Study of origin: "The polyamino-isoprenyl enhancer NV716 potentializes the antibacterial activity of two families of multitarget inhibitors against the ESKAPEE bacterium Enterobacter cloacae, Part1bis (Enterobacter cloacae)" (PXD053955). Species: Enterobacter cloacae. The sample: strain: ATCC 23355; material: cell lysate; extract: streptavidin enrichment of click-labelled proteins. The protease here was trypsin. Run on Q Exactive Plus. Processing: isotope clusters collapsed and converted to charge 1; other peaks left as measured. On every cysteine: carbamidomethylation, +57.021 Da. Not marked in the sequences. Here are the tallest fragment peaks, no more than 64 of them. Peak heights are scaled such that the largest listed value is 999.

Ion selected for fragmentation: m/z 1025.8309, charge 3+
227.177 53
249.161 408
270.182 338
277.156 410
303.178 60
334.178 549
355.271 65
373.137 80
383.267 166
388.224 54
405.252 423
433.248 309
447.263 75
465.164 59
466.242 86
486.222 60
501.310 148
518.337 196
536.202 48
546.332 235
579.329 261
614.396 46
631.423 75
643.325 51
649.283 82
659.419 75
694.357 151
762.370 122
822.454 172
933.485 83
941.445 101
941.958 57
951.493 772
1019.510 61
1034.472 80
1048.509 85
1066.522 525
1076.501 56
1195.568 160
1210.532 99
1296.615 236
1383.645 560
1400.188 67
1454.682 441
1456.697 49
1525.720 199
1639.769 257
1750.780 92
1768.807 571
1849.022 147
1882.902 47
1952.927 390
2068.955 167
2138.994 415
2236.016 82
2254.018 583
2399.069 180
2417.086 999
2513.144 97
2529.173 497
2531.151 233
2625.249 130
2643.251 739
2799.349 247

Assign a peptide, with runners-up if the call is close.
YLGVLLYDADAIENAASTEN[+0.9840]EKDLYQR, very strong, 99%

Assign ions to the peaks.
internal-LL: 227.177
a2: 249.161
internal-LGV: 270.182
b2: 277.156
y2: 303.178
b3: 334.178
internal-DADA: 373.137
internal-LGVL: 383.267
a4: 405.252
b4: 433.248
internal-YDAD: 465.164
y3: 466.242
a5: 518.337
b5: 546.332
y4: 579.329
a6: 631.423
b6: 659.419
y5: 694.357
y6: 822.454
y7-H2O: 933.485
y16++: 941.445
y7: 951.493
y18++: 1034.472
y8-H2O: 1048.509
y8: 1066.522
y9: 1195.568
y10: 1296.615
y11: 1383.645
y25++: 1400.188
y12: 1454.682
y13: 1525.720
y14: 1639.769
y15-H2O: 1750.780
y15: 1768.807
y17: 1952.927
y19: 2138.994
y21-H2O: 2399.069
y21: 2417.086
y22-NH3: 2513.144
y23-H2O: 2625.249
y23: 2643.251
y25: 2799.349

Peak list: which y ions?
y2, y3, y4, y5, y6, y7, y8, y9, y10, y11, y12, y13, y14, y15, y16, y17, y18, y19, y21, y23 and y25.

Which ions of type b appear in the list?
b2, b3, b4, b5 and b6.